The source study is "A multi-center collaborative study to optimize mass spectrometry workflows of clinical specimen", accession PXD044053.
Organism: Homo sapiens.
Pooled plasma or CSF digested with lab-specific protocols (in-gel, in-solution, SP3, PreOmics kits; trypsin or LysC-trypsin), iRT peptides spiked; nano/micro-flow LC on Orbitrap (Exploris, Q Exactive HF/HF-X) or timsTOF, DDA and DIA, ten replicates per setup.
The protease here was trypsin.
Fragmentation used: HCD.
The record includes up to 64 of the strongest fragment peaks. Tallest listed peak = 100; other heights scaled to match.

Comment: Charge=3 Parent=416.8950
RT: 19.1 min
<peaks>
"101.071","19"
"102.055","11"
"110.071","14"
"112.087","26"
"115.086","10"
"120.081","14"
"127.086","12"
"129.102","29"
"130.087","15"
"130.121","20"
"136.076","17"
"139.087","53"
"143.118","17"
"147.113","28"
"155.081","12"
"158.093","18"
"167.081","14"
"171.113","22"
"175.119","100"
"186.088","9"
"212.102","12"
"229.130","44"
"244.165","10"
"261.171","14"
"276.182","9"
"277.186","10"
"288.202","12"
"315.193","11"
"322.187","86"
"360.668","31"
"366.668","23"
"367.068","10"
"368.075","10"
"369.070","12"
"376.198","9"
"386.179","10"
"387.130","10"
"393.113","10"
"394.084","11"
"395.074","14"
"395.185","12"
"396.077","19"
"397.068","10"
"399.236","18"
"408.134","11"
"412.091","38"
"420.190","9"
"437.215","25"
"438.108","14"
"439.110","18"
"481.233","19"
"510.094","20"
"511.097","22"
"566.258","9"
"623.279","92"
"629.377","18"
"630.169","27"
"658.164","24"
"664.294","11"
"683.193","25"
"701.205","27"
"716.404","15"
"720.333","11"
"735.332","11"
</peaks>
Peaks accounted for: {"y1 +R": 175.119, "y5": 629.377, "y5^2": 315.193, "y6 +S": 716.404, "b2 +LG": 171.113, "y1-NH3": 158.093, "a2": 143.118, "Q immonium": 101.071, "R-NH3 immonium": 112.087, "Y immonium": 136.076}
First choice: LGQYASPTAK(+57.02)R
Match probability: 0.35
Could also be: anything else, probability 0.65
Measured neutral mass: 1247.663 Da